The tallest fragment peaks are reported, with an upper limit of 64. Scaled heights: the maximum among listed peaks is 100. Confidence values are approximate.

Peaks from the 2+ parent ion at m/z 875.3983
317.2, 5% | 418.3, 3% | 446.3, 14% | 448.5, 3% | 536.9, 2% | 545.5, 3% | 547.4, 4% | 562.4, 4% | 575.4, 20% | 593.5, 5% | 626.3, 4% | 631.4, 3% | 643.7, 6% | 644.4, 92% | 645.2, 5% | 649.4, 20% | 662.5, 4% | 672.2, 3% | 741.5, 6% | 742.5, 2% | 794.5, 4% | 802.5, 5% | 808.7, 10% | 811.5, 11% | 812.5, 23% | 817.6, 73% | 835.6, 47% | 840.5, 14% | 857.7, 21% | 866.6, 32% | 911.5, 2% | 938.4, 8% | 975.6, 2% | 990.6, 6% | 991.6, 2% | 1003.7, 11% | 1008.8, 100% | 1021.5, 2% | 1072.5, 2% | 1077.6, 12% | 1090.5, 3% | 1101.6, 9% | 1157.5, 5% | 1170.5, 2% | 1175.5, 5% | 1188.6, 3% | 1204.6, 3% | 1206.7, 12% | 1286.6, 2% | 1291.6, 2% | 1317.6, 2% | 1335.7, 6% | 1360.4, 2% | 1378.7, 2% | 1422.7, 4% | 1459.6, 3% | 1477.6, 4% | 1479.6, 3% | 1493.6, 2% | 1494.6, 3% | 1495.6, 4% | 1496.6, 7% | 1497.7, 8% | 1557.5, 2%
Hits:
1. (+229.16)-SEES(+79.97)PVYSNSSVR (99%)
Chemical formula: C67[13C]4H114N18[15N]O30P; Monoisotopic mass: 1748.7821 Da; Explained intensity: 64%; From protein: Centromere protein C (CENPC, Q03188); Residues the ladder does not order: S10-R13
Annotation:
317.2, 5% [b1] | 418.3, 3% [a2] | 446.3, 14% [b2] | 448.5, 3% [y4] | 536.9, 2% [?] | 545.5, 3% [?] | 547.4, 4% [a3] | 562.4, 4% [y5] | 575.4, 20% [b3] | 593.5, 5% [?] | 626.3, 4% [?] | 631.4, 3% [y6-H2O] | 643.7, 6% [?] | 644.4, 92% [b4-H3PO4] | 645.2, 5% [?] | 649.4, 20% [y6] | 662.5, 4% [?] | 672.2, 3% [?] | 741.5, 6% [b5-H3PO4] | 742.5, 2% [b5-H3PO4 isotope] | 794.5, 4% [y7-H2O] | 802.5, 5% [?] | 808.7, 10% [?] | 811.5, 11% [a5] | 812.5, 23% [y7] | 817.6, 73% [?] | 835.6, 47% [?] | 840.5, 14% [b6-H3PO4] | 857.7, 21% [?] | 866.6, 32% [prec-H2O^2] | 911.5, 2% [y8] | 938.4, 8% [b6] | 975.6, 2% [?] | 990.6, 6% [y9-H2O] | 991.6, 2% [?] | 1003.7, 11% [?] | 1008.8, 100% [y9] | 1021.5, 2% [?] | 1072.5, 2% [?] | 1077.6, 12% [y10-H3PO4] | 1090.5, 3% [b8-H3PO4] | 1101.6, 9% [b7] | 1157.5, 5% [y10-H2O] | 1170.5, 2% [b8-H2O] | 1175.5, 5% [y10] | 1188.6, 3% [b8] | 1204.6, 3% [b9-H3PO4] | 1206.7, 12% [y11-H3PO4] | 1286.6, 2% [y11-H2O] | 1291.6, 2% [b10-H3PO4] | 1317.6, 2% [?] | 1335.7, 6% [y12-H3PO4] | 1360.4, 2% [?] | 1378.7, 2% [b11-H3PO4] | 1422.7, 4% [?] | 1459.6, 3% [b11-NH3] | 1477.6, 4% [?] | 1479.6, 3% [?] | 1493.6, 2% [?] | 1494.6, 3% [?] | 1495.6, 4% [?] | 1496.6, 7% [?] | 1497.7, 8% [?] | 1557.5, 2% [?]

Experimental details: Material from Homo sapiens was analysed. The sample was digested using trypsin. The mass spectrometer was Orbitrap Fusion Lumos. MS2 resolution: low (0.5 m/z tolerance).